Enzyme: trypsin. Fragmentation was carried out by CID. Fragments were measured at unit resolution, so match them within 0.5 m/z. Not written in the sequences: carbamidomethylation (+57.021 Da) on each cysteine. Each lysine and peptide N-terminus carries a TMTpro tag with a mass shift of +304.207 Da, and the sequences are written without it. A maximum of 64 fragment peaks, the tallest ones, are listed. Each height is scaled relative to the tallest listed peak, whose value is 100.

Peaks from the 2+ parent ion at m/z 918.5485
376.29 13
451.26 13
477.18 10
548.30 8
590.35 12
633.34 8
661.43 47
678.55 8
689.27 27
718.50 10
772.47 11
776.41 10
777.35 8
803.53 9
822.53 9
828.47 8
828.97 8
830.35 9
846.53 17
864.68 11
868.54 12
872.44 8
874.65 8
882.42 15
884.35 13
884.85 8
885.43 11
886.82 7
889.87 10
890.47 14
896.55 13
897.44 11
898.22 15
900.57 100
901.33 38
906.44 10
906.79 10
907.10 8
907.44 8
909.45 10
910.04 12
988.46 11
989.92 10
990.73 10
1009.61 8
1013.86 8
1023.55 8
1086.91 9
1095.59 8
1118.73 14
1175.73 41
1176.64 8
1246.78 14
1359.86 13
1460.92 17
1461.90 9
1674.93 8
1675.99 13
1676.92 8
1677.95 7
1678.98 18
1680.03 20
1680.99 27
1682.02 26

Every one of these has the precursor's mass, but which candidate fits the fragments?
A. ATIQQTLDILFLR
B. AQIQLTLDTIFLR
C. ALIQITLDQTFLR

Final answer: A, ATIQQTLDILFLR.

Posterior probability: 0.99
Peak annotations: y4 = 548.30 | y5 +I = 661.43 | y6 +D = 776.41 | y8 +TL = 990.73 | y9 +Q = 1118.73 | y10 +Q = 1246.78 | y11 +I = 1359.86 | y12 +T = 1460.92 | b1 +A = 376.29 | b3 +TI = 590.35 | b4 +Q = 718.50 | b5 +Q = 846.53 | b8 +TLD = 1175.73 | b5-H2O = 828.47 | p-H2O++ = 909.45 | b8 isotope = 1176.64 | y12 isotope = 1461.90